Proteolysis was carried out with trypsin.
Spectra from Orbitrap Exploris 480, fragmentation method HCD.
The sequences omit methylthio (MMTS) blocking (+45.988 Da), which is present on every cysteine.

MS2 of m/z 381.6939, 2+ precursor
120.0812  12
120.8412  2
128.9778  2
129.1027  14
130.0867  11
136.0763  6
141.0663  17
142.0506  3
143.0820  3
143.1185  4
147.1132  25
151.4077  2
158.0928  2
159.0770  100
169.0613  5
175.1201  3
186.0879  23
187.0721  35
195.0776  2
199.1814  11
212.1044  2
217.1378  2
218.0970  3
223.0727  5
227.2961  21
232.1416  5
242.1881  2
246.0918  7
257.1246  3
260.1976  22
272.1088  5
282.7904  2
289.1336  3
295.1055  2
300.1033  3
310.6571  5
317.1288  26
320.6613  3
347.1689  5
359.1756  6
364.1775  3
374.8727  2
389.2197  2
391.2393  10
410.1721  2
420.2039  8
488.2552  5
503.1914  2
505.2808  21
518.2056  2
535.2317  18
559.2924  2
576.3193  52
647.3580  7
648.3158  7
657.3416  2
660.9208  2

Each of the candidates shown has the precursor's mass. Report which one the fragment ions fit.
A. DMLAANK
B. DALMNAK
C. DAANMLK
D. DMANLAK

The answer is C.

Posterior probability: 99%
Fragment annotation:
129.1027,y1-H2O
130.0867,y1-NH3
143.0820,internal-AA
147.1132,y1
158.0928,internal-AN-CO
159.0770,a2
169.0613,b2-H2O
186.0879,internal-AN
187.0721,b2
218.0970,internal-NM-CO
242.1881,y2-H2O
246.0918,internal-NM
257.1246,internal-AAN
260.1976,y2
317.1288,internal-ANM
359.1756,internal-NML
391.2393,y3
488.2552,y4-NH3
503.1914,b5
505.2808,y4
559.2924,y5-NH3
576.3193,y5
647.3580,y6